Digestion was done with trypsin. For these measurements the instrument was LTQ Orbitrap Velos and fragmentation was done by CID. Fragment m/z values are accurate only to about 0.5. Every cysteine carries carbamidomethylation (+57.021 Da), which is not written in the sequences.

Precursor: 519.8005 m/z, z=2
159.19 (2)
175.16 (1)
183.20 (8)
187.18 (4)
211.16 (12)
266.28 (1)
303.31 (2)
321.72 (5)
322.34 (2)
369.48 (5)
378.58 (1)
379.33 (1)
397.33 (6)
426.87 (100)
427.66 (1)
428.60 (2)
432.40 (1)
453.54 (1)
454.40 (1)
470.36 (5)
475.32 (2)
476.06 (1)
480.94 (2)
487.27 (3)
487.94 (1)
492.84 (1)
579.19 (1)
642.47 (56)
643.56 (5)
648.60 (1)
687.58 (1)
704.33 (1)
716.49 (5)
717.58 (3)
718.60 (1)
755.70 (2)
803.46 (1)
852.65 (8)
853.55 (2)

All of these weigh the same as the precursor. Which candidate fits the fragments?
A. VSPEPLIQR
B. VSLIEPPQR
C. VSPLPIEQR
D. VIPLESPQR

Pick C, VSPLPIEQR. b and y ions that find a matching peak: 8 for A, 6 for B, 12 for C and 4 for D.

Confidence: secure
Fragment annotation: a2 at 159.19, b2 at 187.18, y2 at 303.31, y5^2+ at 321.72, b4 at 397.33, y7^2+ at 426.87, y8^2+ at 470.36, y5 at 642.47, y5 isotope at 643.56, y6 at 755.70, y7 at 852.65, y7 isotope at 853.55